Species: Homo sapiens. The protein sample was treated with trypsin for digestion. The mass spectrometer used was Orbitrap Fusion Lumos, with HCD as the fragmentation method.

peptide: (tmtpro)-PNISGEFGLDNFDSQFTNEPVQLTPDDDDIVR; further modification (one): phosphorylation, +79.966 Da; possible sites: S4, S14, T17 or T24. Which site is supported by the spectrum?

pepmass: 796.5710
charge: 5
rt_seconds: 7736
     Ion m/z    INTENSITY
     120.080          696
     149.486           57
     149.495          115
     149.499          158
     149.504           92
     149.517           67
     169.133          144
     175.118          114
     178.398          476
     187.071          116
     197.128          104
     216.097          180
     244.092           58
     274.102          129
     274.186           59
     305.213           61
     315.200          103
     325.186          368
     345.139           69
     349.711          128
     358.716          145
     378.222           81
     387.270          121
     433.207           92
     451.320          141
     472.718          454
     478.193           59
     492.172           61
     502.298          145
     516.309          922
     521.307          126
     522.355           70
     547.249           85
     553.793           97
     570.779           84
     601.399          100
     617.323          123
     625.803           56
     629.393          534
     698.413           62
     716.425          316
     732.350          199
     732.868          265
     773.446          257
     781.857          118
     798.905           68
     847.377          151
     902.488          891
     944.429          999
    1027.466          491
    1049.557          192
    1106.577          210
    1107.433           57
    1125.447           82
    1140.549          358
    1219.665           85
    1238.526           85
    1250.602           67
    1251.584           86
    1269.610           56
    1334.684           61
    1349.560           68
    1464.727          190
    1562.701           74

Modification site T24, peptide (tmtpro)-PNISGEFGLDNFDSQFTNEPVQLT(ph)PDDDDIVR. The modification must be on T24, not on T17, to fit y13++ at 781.857, y9 at 1125.447 and y10 at 1238.526. T24 fits y13++ at 781.857, y9 at 1125.447 and y10 at 1238.526; the alternative, S14, fails to. There is a fit between b4 at 716.425, b5 at 773.446 and b6 at 902.488 and T24, and none between b4 at 716.425, b5 at 773.446 and b6 at 902.488 and S4.

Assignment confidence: very strong
Identified fragments: 120.080 -> imm(F); 169.133 -> int(PV-CO); 175.118 -> y1; 187.071 -> int(GE); 197.128 -> int(PV); 216.097 -> int(SQ); 244.092 -> int(NE); 274.102 -> int(SGE); 274.186 -> y2; 305.213 -> whole tag; 325.186 -> int(PVQ); 345.139 -> int(TNE); 387.270 -> y3; 433.207 -> int(FGLD); 472.718 -> y8++; 478.193 -> int(FDSQ); 492.172 -> int(DNFD); 502.298 -> y4; 516.309 -> b2; 570.779 -> y10-H3PO4++; 601.399 -> a3; 617.323 -> y5; 629.393 -> b3; 698.413 -> b4-H2O; 716.425 -> b4; 732.350 -> y6; 732.868 -> y13-H3PO4++; 773.446 -> b5; 781.857 -> y13++; 847.377 -> y7; 902.488 -> b6; 944.429 -> y8; 1027.466 -> y17++; 1049.557 -> b7; 1106.577 -> b8; 1107.433 -> y9-H2O; 1125.447 -> y9; 1140.549 -> y10-H3PO4; 1219.665 -> b9; 1238.526 -> y10; 1334.684 -> b10; 1349.560 -> y11-NH3; 1464.727 -> y13-H3PO4; 1562.701 -> y13